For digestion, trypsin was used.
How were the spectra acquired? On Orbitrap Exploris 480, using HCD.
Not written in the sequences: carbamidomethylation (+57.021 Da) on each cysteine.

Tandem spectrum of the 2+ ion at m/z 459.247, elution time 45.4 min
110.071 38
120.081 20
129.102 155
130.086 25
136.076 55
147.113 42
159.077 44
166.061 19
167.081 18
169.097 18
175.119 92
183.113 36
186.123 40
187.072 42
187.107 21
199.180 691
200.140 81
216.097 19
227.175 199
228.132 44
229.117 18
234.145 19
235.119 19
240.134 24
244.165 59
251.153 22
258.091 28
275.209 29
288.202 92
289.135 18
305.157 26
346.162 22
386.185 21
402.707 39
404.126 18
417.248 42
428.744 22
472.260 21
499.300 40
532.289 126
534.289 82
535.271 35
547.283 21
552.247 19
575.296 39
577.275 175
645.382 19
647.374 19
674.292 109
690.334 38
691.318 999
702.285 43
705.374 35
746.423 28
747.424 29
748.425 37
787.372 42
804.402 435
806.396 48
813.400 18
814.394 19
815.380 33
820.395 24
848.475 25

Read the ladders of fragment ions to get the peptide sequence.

At charge 2+, a precursor m/z of 459.247 gives a neutral mass of 916.479 Da.

y series, C-terminal end first, starting from the mass of water plus a proton (19.018):
y1 175.119: +156.101 = R
y2 288.202: +113.083 = L/I
y3 417.248: +129.046 = E
y4 577.275: +160.027 = C(+57.02)
y5 691.318: +114.043 = N
y6 804.402: +113.084 = L/I
Gap between the last y ion and the whole peptide (MH+): 113.08 = L/I

For the matched peptide, ILNCEIR, the calculated mass is 916.480 Da. The mass differences alone cannot distinguish L from I.

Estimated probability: 0.99
Ions assigned: y1 (175.119), a2 (199.180), int(LN-28) (200.140), b2 (227.175), int(LN) (228.132), y2 (288.202), y5(2+) (346.162), y6(2+) (402.707), int(NCE) (404.126), y3 (417.248), y4 (577.275), y5-17 (674.292), y5 (691.318), y6-17 (787.372), y6 (804.402)